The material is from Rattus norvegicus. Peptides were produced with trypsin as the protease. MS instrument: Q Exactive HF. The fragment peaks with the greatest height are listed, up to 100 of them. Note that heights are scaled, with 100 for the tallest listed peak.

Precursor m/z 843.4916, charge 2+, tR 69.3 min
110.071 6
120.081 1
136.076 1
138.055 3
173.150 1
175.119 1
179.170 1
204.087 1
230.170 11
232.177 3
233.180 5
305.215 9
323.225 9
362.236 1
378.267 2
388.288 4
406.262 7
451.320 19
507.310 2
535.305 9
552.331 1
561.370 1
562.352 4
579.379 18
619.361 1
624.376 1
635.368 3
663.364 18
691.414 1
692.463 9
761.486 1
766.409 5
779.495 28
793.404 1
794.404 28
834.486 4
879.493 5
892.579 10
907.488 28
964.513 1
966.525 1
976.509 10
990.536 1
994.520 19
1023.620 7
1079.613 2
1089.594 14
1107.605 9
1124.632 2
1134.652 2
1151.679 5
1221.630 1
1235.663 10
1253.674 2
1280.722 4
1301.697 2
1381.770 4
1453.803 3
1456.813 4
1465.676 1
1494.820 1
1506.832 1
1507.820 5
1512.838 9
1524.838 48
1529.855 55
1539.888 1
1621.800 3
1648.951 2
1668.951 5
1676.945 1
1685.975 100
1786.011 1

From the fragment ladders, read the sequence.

Neutral mass 1684.969 Da (precursor m/z 843.4916, 2+).

In the y series, reading runs from the C-terminus and begins at water plus a proton (19.018):
y1 451.320: +432.302 = K(+304.21)
y2 579.379: +128.059 = Q
y3 692.463: +113.084 = L/I
y4 779.495: +87.032 = S
y5 892.579: +113.084 = L/I
y6 1023.620: +131.041 = M
y7 1151.679: +128.059 = Q
y8 1280.722: +129.043 = E
Step from the final y ion to the whole peptide (MH+): 405.25 = T with the terminal +304.21

Stepping through the b ions from the N-terminus, beginning from a proton (1.007):
b1 406.262: +405.255 = T with the terminal +304.21
b2 535.305: +129.043 = E
b3 663.364: +128.059 = Q
b4 794.404: +131.040 = M
b5 907.488: +113.084 = L/I
b6 994.520: +87.032 = S
b7 1107.605: +113.085 = L/I
b8 1235.663: +128.058 = Q
Delta mass, final b ion to full peptide (MH+ minus water): 432.30 = K(+304.21)

Record: peptide [TMTpro]-TEQMISIQK[TMTpro], matched; mass 1684.968 Da, calculated. The ladders do not distinguish L from I.

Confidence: 0.99
Peak annotations:
1685.98,parent
779.50,y4
794.40,b4
907.49,b5
994.52,b6
451.32,y1
579.38,y2
663.36,b3
1089.59,b7-18
1235.66,b8
892.58,y5
976.51,b6-18
1107.61,b7
692.46,y3
305.22,tag ion
535.31,b2
1023.62,y6
406.26,b1
766.41,a4
1151.68,y7
879.49,a5
1280.72,y8
834.49,parent-18(2+)
562.35,y2-17
635.37,a3
1079.61,a7
1134.65,y7-17
507.31,a2
378.27,a1
966.53,a6
561.37,y2-18
761.49,y4-18